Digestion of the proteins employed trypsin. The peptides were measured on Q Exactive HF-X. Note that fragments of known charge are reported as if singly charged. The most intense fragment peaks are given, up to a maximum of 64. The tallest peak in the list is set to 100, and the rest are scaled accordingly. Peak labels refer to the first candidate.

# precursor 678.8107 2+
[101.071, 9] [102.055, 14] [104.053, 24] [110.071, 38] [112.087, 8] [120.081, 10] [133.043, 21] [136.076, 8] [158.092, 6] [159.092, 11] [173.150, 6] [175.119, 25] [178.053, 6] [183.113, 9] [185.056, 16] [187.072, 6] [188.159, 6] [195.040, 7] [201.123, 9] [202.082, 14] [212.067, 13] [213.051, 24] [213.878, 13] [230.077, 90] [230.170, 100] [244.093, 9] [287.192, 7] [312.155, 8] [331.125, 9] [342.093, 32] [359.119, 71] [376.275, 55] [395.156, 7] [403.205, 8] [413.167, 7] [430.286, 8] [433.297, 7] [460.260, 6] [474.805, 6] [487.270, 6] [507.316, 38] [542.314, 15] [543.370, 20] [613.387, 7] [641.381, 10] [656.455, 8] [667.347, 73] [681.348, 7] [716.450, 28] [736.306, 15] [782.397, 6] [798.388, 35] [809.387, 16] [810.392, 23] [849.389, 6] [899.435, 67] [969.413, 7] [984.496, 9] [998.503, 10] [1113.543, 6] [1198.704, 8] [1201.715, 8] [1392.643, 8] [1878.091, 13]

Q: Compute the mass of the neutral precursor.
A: Computed: 1355.607 Da. Method: (m/z − 1.00728) × 2.

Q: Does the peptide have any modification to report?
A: Yes. To report: carbamidomethylation on C7 and a TMT 6/10/11-plex tag on K9.

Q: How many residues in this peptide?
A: 9 amino acid residues.

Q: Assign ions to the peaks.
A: y(1) +K[+229.1629] = 376.275, y(2) +M = 507.316, y(3) +C[+57.0215] = 667.347, y(4) +M = 798.388, y(5) +T = 899.435, y(6) +V = 998.503, b(2) +DN = 230.077, b(3) +E = 359.119, b(2)-18 = 212.067, b(2)-17 = 213.051, b(3)-17 = 342.093, a(2) = 202.082, a(3) = 331.125, internal VT-18 = 183.113, internal VT = 201.123, internal NE = 244.093, imm. E = 102.055, imm. M = 104.053, imm. C(cam) = 133.043, cleaved tag = 230.170

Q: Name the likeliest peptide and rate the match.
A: DNEVTMC[+57.0215]MK[+229.1629]
Assignment confidence: confident
Also possible: none close

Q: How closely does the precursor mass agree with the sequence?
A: Calculated m/z: 678.8116; error: -1.3 ppm.